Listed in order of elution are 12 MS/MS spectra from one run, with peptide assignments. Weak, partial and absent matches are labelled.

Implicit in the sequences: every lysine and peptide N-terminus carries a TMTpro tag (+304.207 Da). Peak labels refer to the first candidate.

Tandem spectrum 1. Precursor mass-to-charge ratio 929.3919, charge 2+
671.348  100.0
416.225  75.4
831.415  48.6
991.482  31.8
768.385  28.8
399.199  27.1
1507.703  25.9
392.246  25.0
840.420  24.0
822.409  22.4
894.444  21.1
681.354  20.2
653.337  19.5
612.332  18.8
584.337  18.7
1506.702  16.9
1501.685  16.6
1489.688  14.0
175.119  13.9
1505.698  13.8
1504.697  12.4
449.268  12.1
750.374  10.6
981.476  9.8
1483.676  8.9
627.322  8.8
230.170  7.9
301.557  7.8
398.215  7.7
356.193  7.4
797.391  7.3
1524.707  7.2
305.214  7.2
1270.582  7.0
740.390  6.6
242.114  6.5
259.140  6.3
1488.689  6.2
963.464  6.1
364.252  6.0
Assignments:
175.119  y1
416.225  y4
671.348  y7
392.246  b1
449.268  b2
612.332  b3
398.215  y4-H2O
399.199  y4-NH3
653.337  y7-H2O
797.391  y9-H3PO4
894.444  y10-H3PO4
981.476  y11-H3PO4
681.354  b4-H3PO4
768.385  b5-H3PO4
364.252  a1
584.337  a3
242.114  SPG internal
305.214  intact tag
Interpretation: SGYS[Phospho]SPGS[Phospho]PGTPGSR [moderate, 80%]; or SGYS[Phospho]SPGSPGT[Phospho]PGSR [very weak, 10%]; or SGYSS[Phospho]PGS[Phospho]PGTPGSR [very weak, 5%]
The doubt is over which residue is modified.

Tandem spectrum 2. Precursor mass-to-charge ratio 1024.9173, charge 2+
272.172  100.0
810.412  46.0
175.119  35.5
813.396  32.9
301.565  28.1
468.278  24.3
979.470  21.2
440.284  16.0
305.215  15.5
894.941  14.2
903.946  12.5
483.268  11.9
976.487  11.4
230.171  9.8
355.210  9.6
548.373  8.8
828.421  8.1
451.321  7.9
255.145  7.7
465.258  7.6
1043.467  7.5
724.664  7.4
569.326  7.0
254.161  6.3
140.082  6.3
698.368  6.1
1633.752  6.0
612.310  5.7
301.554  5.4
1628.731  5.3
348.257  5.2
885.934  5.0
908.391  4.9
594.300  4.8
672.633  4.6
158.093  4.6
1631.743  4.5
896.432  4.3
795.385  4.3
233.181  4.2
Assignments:
175.119  y1
272.172  y2
908.391  y7
468.278  b1
569.326  b2
698.368  b3
813.396  b4
158.093  y1-NH3
254.161  y2-H2O
255.145  y2-NH3
355.210  y3-H3PO4
483.268  y4-H3PO4
612.310  y5-H3PO4
810.412  y7-H3PO4
795.385  b4-H2O
896.432  b5-CH4SO
1043.467  b6-H3PO4
440.284  a1
305.215  intact tag
Interpretation: YTEDM[Oxidation]T[Phospho]PTEQT[Phospho]PR [very strong, 99%]
Molecular formula: C73[13C]7H128N18[15N]2O36P2S | Mass error: +1.4 ppm

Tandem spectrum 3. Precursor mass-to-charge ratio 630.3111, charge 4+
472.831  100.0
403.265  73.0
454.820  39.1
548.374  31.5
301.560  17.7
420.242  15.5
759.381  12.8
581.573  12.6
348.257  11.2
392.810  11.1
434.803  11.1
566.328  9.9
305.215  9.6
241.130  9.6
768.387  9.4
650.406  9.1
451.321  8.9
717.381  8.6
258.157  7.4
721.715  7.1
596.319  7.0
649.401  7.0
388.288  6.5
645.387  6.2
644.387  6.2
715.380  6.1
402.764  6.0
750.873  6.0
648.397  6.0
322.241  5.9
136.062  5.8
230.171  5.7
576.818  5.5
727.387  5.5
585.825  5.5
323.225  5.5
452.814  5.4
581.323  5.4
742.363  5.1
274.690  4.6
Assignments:
451.321  y1
548.374  y2
274.690  y2++
403.265  y4++
566.328  y7++
420.242  b1
305.215  intact tag
Interpretation: DRS[Phospho]PHRSS[Phospho]PNDTRPK [weak, 55%]; or DRSPHRS[Phospho]S[Phospho]PNDTRPK [very weak, 20%]; or DRS[Phospho]PHRS[Phospho]SPNDTRPK [very weak, 10%]
The doubt is over which residue is modified.

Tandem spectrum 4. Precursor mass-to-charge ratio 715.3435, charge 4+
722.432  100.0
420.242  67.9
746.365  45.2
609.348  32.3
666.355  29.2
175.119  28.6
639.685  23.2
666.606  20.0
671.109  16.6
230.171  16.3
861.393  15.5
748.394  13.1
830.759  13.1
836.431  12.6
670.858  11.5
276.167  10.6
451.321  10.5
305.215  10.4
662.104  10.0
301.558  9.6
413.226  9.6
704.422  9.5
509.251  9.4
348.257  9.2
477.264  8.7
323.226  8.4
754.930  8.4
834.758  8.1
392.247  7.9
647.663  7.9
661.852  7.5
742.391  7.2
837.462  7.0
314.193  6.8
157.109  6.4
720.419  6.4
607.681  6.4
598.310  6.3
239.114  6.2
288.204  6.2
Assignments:
175.119  y1
276.167  y2
413.226  y3
609.348  y5
722.432  y6
837.462  y7
420.242  b1
477.264  b2
746.365  b5
861.393  b6
509.251  b7++
157.109  y1-H2O
704.422  y6-H2O
720.419  y10-H3PO4++
392.247  a1
239.114  HT internal
305.215  intact tag
Interpretation: DGPGDDRHS[Phospho]TKS[Phospho]DLPVHTR [moderate, 65%]; or DGPGDDRHS[Phospho]T[Phospho]KSDLPVHTR [very weak, 25%]; or DGPGDDRHST[Phospho]KS[Phospho]DLPVHTR [very weak, 5%]
The doubt is over which residue is modified.

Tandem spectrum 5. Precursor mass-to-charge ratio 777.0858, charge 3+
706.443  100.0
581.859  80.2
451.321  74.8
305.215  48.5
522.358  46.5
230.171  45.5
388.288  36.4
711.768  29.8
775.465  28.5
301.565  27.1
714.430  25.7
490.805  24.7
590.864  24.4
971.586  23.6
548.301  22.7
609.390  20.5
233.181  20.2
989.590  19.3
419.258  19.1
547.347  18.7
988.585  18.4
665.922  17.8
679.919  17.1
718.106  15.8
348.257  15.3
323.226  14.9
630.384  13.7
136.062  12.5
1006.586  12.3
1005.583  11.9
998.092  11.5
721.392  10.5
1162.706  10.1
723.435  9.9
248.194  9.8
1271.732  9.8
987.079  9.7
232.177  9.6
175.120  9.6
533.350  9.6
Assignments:
451.321  y1
522.358  y2
609.390  y3
706.443  y4
419.258  b1
548.301  b2
490.805  b3++
547.347  b4++
775.465  y5-H3PO4
971.586  y7-H3PO4
1162.706  b5-H3PO4
581.859  b5-H3PO4++
630.384  b6-H3PO4++
679.919  b7-H3PO4++
305.215  intact tag
Interpretation: NEKLS[Phospho]PVS[Phospho]PSAK [very strong, 99%]
Molecular formula: C78[13C]21H170N18[15N]6O34P2 | Mass error: +1.8 ppm

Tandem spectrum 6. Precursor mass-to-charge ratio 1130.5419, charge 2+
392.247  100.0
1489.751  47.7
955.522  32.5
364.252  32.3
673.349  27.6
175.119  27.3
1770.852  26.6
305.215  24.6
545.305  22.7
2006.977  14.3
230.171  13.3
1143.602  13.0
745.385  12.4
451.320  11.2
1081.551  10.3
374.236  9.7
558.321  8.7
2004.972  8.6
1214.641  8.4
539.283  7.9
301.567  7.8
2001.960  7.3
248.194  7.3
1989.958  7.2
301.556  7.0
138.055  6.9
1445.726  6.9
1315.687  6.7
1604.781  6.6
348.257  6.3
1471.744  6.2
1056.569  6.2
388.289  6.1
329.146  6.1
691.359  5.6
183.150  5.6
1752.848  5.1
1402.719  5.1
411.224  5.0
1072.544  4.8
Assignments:
175.119  y1
545.305  y4
745.385  y6
955.522  y8
1056.569  y9
1143.602  y10
1214.641  y11
1315.687  y12
1402.719  y13
1489.751  y14
1604.781  y15
392.247  b1
1471.744  y14-H2O
1770.852  y17-H3PO4
558.321  b3-H3PO4
673.349  b4-H3PO4
364.252  a1
1081.551  parent-H3PO4++
329.146  AEQ internal
411.224  PIAE internal
539.283  PIAEQ internal
305.215  intact tag
Interpretation: SPS[Phospho]DSSTASTPIAEQIER [moderate, 75%]; or SPSDS[Phospho]STASTPIAEQIER [very weak, 15%]; or S[Phospho]PSDSSTASTPIAEQIER [very weak, 5%]
The doubt is over which residue is modified.

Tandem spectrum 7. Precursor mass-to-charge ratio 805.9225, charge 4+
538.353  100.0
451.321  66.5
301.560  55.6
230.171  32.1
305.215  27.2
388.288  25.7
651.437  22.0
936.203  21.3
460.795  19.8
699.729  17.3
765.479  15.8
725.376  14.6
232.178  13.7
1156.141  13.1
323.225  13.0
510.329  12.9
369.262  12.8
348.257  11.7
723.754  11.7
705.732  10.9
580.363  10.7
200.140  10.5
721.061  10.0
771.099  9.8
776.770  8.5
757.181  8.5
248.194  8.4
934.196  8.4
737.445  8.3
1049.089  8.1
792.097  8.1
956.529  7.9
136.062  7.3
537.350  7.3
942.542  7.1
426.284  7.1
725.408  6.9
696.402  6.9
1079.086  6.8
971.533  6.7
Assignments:
451.321  y1
538.353  y2
651.437  y3
765.479  y4
369.262  b1++
426.284  b2++
460.795  b3-H3PO4++
510.329  b4-H3PO4++
305.215  intact tag
Interpretation: KNS[Phospho]VSINRPAM[Oxidation]S[Phospho]ASEVNISK [very weak, 35%]; or KNS[Phospho]VSINRPAM[Oxidation]SAS[Phospho]EVNISK [very weak, 30%]; or KNS[Phospho]VS[Phospho]INRPAM[Oxidation]SASEVNISK [very weak, 20%]
The doubt is over which residue is modified.

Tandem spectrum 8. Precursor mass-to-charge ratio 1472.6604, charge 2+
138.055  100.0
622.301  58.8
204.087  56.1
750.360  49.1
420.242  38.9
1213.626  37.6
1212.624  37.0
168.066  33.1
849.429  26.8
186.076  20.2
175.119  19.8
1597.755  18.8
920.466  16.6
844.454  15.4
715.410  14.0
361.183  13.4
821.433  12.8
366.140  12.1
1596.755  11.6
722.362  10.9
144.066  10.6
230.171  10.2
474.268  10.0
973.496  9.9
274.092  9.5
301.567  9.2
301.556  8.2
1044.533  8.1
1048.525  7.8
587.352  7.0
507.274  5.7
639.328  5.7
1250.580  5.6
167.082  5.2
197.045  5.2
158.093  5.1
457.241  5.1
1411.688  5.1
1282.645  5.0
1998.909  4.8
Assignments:
175.119  y1
361.183  y3
474.268  y4
587.352  y5
715.410  y6
844.454  y7
973.496  y8
1044.533  y9
1212.624  y11
420.242  b1
507.274  b2
622.301  b3
750.360  b4
849.429  b5
920.466  b6
1048.525  b7
1250.580  b9
158.093  y1-NH3
457.241  y4-NH3
1596.755  y15-H3PO4
722.362  a4
821.433  a5
1213.626  y11 M+1
1597.755  y15-H3PO4 M+1
Interpretation: DSDQVAQSDGEES[Phospho]PAAEEQLLGER [very strong, 98%]
Molecular formula: C110[13C]7H188N31[15N]2O53P | Mass error: +4.0 ppm | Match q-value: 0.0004

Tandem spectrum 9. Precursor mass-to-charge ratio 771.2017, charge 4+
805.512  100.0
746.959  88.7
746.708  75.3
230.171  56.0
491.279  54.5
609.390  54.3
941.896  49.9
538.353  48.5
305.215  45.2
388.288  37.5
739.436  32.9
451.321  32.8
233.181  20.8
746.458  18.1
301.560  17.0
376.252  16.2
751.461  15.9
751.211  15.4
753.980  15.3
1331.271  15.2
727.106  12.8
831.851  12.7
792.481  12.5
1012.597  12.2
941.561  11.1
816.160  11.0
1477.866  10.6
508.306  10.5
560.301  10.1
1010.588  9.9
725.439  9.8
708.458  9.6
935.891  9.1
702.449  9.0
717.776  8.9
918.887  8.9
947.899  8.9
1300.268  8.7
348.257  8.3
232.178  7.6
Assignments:
451.321  y1
538.353  y2
609.390  y3
708.458  y4
805.512  y5
753.980  y9++
376.252  b1
491.279  b2
560.301  b3-H3PO4
1477.866  b8-H3PO4
739.436  b8-H3PO4++
348.257  a1
746.708  parent-H3PO4++++
702.449  KPAT internal
305.215  intact tag
746.959  parent-H3PO4++++ M+1
Interpretation: ADS[Phospho]RESLKPATKPVASK [moderate, 75%]; or ADSRES[Phospho]LKPATKPVASK [very weak, 25%]
The doubt is over which residue is modified.

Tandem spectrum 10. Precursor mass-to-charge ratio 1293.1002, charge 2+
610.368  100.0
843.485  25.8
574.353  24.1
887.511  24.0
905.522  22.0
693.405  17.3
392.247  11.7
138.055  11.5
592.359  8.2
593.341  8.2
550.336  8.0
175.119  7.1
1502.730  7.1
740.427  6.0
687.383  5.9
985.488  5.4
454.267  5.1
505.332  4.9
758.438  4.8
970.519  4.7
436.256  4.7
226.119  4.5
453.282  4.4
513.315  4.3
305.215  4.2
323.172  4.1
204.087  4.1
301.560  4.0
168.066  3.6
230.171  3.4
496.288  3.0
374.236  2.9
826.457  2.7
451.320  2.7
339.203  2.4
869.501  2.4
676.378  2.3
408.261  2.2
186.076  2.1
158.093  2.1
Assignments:
175.119  y1
513.315  y4
610.368  y5
985.488  y8
392.247  b1
505.332  b2
158.093  y1-NH3
496.288  y4-NH3
593.341  y5-NH3
693.405  y6-H3PO4
887.511  y8-H3PO4
574.353  b3-H3PO4
758.438  b5-H3PO4
970.519  b7-H3PO4
1502.730  b13-H3PO4
226.119  PQ internal
323.172  PPQ internal
339.203  PQL internal
436.256  PPQL internal
305.215  intact tag
Interpretation: SLS[Phospho]PSPDSSTAADPPT[Phospho]PPQLR [weak, 55%]; or SLSPS[Phospho]PDSSTAADPPT[Phospho]PPQLR [weak, 45%]
The doubt is over which residue is modified.

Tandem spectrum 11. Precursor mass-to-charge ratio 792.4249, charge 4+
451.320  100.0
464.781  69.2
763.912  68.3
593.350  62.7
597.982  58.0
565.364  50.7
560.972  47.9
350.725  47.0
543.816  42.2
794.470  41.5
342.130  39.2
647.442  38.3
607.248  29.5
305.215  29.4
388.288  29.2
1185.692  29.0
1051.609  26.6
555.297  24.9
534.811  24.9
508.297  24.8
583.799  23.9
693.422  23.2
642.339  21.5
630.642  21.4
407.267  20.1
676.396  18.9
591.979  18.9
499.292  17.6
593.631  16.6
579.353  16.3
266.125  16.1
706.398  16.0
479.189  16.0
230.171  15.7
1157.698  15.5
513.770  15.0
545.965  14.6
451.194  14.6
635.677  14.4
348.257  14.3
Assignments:
451.320  y1
565.364  y2
693.422  y3
794.470  y4
1051.609  y7
513.770  b6++
642.339  b9++
630.642  b14+++
676.396  y3-NH3
350.725  b4-H3PO4++
407.267  b5-H3PO4++
464.781  b6-H3PO4++
508.297  b7-H3PO4++
543.816  b8-H3PO4++
583.799  b8-H2O++
1185.692  b9-H3PO4
593.350  b9-H3PO4++
706.398  b11-H3PO4++
763.912  b12-H3PO4++
266.125  HQ internal
342.130  PED internal
451.194  GLS[Phospho]L internal
479.189  PEDH internal
607.248  PEDHQ internal
305.215  intact tag
Interpretation: RGLS[Phospho]LDSAVPEDHQLLGSLTQNK [very strong, 99%]
Molecular formula: C121[13C]14H227N34[15N]4O46P | Mass error: +0.8 ppm | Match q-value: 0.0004

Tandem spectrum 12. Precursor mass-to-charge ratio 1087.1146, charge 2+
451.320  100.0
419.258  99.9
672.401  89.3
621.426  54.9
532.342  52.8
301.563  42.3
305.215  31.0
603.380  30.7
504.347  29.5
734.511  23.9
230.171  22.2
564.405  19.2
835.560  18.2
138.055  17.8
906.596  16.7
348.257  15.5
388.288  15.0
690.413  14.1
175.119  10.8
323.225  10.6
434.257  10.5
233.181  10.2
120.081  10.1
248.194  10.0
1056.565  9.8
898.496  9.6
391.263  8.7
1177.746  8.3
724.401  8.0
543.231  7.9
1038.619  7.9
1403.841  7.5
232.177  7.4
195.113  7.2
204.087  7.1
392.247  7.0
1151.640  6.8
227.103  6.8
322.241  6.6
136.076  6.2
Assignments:
451.320  y1
564.405  y2
621.426  y3
734.511  y4
835.560  y5
906.596  y6
1177.746  y9
1403.841  y11
419.258  b1
532.342  b2
603.380  b3
672.401  b4-H3PO4
898.496  b6-H3PO4
1056.565  b8-H3PO4
391.263  a1
504.347  a2
227.103  PE internal
305.215  intact tag
Interpretation: NLAS[Phospho]PEGTLATLGLK [very strong, 99%]
Molecular formula: C81[13C]14H164N19[15N]4O31P | Mass error: +4.3 ppm | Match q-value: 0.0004

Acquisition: Sample organism: Mus musculus. Brain proteome and phosphoproteome of APP knock-in (NL-G-F) mice were profiled with TMT labelling and compared with wild type controls to understand molecular changes in amyloid pathology. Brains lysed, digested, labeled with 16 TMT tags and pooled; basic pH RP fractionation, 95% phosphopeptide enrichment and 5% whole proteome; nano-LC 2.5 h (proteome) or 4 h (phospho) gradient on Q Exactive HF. The sample: material: brain. Peptides were generated by digestion with trypsin. Fragmentation was carried out by HCD, with Q Exactive HF as the instrument.